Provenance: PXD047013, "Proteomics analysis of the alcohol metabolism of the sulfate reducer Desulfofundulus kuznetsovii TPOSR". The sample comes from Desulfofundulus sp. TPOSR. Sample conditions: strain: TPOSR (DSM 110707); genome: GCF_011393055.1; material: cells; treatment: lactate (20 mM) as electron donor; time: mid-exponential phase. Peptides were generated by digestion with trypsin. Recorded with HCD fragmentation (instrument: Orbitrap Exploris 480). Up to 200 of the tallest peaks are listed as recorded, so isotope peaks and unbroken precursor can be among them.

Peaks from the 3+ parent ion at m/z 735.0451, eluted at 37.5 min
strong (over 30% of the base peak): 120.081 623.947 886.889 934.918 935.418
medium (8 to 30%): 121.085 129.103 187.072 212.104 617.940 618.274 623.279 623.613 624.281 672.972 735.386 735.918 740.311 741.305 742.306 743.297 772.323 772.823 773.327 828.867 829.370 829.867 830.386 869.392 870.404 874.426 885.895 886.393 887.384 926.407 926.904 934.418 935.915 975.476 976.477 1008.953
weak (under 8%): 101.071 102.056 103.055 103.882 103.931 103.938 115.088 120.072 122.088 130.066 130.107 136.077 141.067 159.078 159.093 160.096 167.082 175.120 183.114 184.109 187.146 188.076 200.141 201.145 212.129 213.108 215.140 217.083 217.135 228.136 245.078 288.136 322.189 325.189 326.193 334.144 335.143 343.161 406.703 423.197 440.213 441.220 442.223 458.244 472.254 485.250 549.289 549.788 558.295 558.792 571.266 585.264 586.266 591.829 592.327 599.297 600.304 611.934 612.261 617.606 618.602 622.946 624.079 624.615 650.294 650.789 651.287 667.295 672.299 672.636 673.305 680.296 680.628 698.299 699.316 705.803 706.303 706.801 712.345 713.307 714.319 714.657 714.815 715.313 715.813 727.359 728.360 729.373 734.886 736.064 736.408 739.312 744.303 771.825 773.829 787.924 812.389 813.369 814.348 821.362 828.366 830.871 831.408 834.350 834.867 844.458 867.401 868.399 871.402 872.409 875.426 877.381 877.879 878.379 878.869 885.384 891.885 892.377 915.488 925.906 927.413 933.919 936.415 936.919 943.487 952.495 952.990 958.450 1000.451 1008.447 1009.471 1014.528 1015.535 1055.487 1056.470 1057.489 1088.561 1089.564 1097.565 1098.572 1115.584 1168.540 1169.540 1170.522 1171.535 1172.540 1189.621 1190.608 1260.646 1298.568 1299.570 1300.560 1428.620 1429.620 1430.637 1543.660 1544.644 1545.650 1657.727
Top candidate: VERESQTLATITFQNYFR
Match confidence: confident, 99%
Theoretical neutral mass: 2202.1069 Da | Matched intensity: 19% | Bonds covered: 10 of 17
Fragment assignments: 101.071 (immonium Q), 102.056 (immonium E), 120.081 (immonium F), 121.085 (immonium F 13C), 122.088 (immonium F 13C2), 136.077 (immonium Y), 175.120 (y1), 184.109 (b3-H2O++), 322.189 (y2), 406.703 (b7-H2O++), 472.254 (b8++), 485.250 (y3), 549.289 (b10-H2O++), 549.788 (b10-H2O++ 13C), 558.295 (b10++), 558.792 (b10++ 13C), 599.297 (y4), 600.304 (y4 13C), 727.359 (y5), 728.360 (y5 13C), 729.373 (precursor-NH3+++), 812.389 (b7-H2O), 874.426 (y6), 875.426 (y6 13C), 943.487 (b8), 958.450 (y7-NH3), 975.476 (y7), 976.477 (y7 13C), 1014.528 (b9), 1015.535 (b9 13C), 1088.561 (y8), 1089.564 (y8 13C), 1097.565 (b10-H2O), 1098.572 (b10-H2O 13C), 1115.584 (b10), 1260.646 (y10)